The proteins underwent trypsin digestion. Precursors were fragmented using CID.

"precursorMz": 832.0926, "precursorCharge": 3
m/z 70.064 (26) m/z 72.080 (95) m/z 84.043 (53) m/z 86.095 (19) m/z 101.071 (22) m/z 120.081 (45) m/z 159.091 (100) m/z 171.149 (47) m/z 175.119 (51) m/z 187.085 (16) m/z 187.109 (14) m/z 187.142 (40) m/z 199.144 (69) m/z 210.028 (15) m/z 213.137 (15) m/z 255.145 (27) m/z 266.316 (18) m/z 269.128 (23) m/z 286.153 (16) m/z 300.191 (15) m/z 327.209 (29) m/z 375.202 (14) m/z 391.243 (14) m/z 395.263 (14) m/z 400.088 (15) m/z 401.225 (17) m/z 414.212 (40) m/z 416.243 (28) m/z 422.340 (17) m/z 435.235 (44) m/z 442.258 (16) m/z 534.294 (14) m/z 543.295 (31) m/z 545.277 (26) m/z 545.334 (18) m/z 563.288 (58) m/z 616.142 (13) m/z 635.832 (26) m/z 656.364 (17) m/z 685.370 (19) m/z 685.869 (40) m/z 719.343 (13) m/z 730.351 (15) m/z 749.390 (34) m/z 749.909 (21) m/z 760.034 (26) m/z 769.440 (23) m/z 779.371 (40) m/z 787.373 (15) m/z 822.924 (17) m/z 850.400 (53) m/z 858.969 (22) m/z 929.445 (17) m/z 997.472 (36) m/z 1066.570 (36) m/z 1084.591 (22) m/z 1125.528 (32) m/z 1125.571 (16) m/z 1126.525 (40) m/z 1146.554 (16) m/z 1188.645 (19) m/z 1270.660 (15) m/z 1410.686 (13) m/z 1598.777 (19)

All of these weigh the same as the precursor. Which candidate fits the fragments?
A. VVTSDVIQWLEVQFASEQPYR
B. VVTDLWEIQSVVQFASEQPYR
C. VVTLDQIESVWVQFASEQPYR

C. Matched b and y ions per candidate: 10 for A, 11 for B and 14 for C.

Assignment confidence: high
Annotated peaks:
70.064: imm P
72.080: imm V
84.043: imm E-H2O
86.095: imm L/I
101.071: imm Q
120.081: imm F
159.091: imm W
171.149: a2
175.119: y1
187.109: internal SV
199.144: b2
286.153: internal VW
300.191: b3
375.202: internal VQF
395.263: b4-H2O
414.212: internal WVQ
435.235: y3
563.288: y4
656.364: b6
769.440: b7
779.371: y6
850.400: y7
997.472: y8
1066.570: b10-H2O
1084.591: b10
1125.528: y9
1126.525: y9 isotope
1270.660: b11
1410.686: y11